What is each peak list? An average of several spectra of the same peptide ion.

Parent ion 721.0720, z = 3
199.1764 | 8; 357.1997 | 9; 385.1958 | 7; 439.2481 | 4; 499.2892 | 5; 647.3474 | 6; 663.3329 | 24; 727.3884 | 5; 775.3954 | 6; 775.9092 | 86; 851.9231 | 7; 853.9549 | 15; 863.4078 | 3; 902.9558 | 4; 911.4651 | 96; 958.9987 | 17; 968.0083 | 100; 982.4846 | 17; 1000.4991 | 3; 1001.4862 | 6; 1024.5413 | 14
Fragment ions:
199.1764,a2
439.2481,PLVE internal
647.3474,y5
727.3884,y12++
775.3954,y6
775.9092,y13++
853.9549,y15++
902.9558,y16-NH3++
911.4651,y16++
958.9987,y17-H2O++
968.0083,y17++
1024.5413,y18++
Peptide call: ILLN[Deamidated]GVPLVEISHQYLHSK
Chance of being right: 90%
Not ruled out: none
PTMs: deamidation on N4
Chemical formula: C100H161N25O28
Calculated mass: 2160.1943 Da
Matched intensity: 82%
Backbone bonds with an ion: 8 of 18
Residues whose order the peaks leave open: G5-V6, L8-H13, Y15-K19

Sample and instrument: Sample origin: Zea mays. How were the ions fragmented? By CID.